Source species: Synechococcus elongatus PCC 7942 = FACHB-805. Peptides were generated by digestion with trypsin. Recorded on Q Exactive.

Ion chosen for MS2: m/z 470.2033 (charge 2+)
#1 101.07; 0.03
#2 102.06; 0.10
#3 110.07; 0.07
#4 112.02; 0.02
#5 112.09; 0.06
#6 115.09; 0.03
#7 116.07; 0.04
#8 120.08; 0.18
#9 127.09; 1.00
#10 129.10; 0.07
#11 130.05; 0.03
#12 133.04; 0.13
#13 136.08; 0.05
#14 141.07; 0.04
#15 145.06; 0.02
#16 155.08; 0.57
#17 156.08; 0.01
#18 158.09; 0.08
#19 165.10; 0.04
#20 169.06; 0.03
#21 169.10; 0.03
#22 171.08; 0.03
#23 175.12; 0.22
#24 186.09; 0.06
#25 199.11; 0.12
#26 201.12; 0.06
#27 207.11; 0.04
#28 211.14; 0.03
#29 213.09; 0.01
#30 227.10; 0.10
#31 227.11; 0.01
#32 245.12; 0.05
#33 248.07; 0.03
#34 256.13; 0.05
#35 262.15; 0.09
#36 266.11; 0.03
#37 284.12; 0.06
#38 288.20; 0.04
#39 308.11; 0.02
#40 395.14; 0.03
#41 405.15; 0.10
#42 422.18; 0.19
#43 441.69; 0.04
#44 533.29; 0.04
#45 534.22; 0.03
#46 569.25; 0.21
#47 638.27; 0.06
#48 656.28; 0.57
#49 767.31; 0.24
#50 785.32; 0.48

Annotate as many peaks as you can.
175.12 -> y1 +R, 262.15 -> y2 +S, 422.18 -> y3 +C(cam), 569.25 -> y4 +F, 656.28 -> y5 +S, 785.32 -> y6 +E, 441.69 -> y7++ +P, 155.08 -> b2 +GP, 284.12 -> b3 +E, 158.09 -> y1-NH3, 245.12 -> y2-NH3, 405.15 -> y3-NH3, 638.27 -> y5-H2O, 767.31 -> y6-H2O, 266.11 -> b3-H2O, 127.09 -> a2, 256.13 -> a3, 199.11 -> internal PE-CO, 227.10 -> internal PE, 248.07 -> internal C(cam)S, 308.11 -> internal FC(cam), 395.14 -> internal SFC(cam), 102.06 -> imm(E), 112.09 -> imm(R-NH3), 120.08 -> imm(F), 133.04 -> imm(C(cam))

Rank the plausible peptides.
1. GPESFC(cam)SR 0.99

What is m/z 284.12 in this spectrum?
m/z 284.12 is b3: the first 3 residues (GPE), charge 1+.